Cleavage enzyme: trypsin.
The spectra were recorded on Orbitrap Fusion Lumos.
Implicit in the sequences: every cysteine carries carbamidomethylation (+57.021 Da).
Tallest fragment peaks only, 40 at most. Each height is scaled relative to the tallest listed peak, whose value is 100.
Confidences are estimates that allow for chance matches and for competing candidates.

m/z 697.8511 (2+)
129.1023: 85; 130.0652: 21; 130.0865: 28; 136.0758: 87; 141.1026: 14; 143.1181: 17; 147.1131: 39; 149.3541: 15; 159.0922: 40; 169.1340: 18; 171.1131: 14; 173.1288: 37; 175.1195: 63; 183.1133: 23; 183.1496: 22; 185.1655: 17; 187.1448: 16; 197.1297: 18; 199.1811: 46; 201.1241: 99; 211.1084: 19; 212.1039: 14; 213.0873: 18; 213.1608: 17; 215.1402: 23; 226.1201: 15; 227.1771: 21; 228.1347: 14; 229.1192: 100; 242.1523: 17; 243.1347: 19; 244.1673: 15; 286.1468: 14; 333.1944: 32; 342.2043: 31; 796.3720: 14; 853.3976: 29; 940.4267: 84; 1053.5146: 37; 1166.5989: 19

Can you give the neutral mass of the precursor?
It is 1393.688 Da, since (m/z − 1.00728) × 2 gives that value.

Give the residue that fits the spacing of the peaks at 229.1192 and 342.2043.
Subtraction gives 113.0851, which matches the residue mass of leucine or isoleucine (L/I) (113.0841).

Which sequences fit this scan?
1. EVLLSGSFNDWK | very strong, 99%

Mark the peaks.
* 147.1131 = y1
* 333.1944 = y2
* 796.3720 = y6
* 853.3976 = y7
* 940.4267 = y8
* 1053.5146 = y9
* 1166.5989 = y10
* 229.1192 = b2
* 342.2043 = b3
* 129.1023 = y1-H2O
* 130.0865 = y1-NH3
* 211.1084 = b2-H2O
* 201.1241 = a2
* 185.1655 = internal VL-CO
* 199.1811 = internal LL-CO
* 213.1608 = internal VL
* 227.1771 = internal LL
* 159.0922 = imm W